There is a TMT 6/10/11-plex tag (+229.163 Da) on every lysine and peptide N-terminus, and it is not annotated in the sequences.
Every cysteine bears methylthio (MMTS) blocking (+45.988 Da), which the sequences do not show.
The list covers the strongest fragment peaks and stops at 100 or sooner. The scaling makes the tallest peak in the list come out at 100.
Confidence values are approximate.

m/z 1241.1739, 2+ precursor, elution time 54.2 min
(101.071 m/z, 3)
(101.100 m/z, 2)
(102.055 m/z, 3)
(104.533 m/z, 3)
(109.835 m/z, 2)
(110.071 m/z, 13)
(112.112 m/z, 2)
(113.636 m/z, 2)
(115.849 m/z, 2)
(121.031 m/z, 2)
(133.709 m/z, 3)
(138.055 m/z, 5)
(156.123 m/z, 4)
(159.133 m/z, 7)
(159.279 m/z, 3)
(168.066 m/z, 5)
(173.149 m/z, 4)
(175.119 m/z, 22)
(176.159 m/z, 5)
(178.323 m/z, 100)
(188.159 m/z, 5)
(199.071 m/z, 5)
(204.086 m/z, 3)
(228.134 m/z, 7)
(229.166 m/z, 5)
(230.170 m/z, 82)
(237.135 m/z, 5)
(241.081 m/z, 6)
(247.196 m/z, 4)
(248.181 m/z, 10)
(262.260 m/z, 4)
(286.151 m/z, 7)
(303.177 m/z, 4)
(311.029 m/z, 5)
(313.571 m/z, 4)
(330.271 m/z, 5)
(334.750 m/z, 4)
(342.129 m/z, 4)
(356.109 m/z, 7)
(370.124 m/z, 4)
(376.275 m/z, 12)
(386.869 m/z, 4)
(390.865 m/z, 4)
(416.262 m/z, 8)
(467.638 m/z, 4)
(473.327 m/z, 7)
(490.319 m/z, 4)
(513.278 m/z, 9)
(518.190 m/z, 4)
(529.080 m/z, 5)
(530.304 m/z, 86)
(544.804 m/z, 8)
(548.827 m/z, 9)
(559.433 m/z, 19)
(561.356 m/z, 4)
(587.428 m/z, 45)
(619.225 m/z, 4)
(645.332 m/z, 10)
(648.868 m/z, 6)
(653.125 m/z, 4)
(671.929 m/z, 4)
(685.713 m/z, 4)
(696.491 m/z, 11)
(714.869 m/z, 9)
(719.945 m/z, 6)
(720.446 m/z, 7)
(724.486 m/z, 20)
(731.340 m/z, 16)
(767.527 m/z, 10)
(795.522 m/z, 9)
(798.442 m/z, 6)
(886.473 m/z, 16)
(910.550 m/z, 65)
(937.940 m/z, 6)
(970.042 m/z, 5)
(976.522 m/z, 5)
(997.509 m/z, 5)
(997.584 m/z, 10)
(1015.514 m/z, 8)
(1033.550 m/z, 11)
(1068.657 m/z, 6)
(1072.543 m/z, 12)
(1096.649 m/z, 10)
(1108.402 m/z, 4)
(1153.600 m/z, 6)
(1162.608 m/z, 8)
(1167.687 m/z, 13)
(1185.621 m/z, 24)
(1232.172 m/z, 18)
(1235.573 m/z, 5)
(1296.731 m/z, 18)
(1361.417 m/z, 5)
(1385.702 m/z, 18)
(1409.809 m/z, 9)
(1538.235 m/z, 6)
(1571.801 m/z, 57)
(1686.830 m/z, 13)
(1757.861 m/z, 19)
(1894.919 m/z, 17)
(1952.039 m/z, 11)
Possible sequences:
1. KHADSVAELGEQIDNLQR (confidence 99%)
Calculated mass: 2480.3389 Da
Precursor error: -2.3 ppm
Share of listed intensity explained: 65%
Observed mass: 2480.333 Da
Residues whose order the peaks leave open: Q12-I13
Assigned peaks: {"101.071": "immonium Q", "102.055": "immonium E", "110.071": "immonium H", "175.119": "y1", "228.134": "internal-NL", "230.170": "intact tag", "286.151": "y2-NH3", "303.177": "y2", "416.262": "y3", "513.278": "y4-NH3", "530.304": "y4", "559.433": "a1", "587.428": "b1", "645.332": "y5", "696.491": "a2", "724.486": "b2", "767.527": "a3", "795.522": "b3", "798.442": "b11++", "886.473": "y7", "910.550": "b4", "976.522": "b14++", "997.509": "y8-H2O", "997.584": "b5", "1015.514": "y8", "1033.550": "b15++", "1068.657": "a6", "1072.543": "y9", "1096.649": "b6", "1167.687": "b7", "1185.621": "y10", "1232.172": "p-H2O++", "1296.731": "b8", "1385.702": "y12", "1409.809": "b9", "1571.801": "y14", "1686.830": "y15", "1757.861": "y16", "1894.919": "y17", "1952.039": "b14"}

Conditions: Sampled organism(s): Mus musculus. The sample: strain: C57BL/6J; material: quadriceps muscle; extract: TiO2 phosphopeptide enrichment (acetyl-lysine flow-through); sex: female; mixed groups: young, aged, aged + Corylin, pooled reference. The protease here was trypsin. Instrument = Orbitrap Fusion Lumos.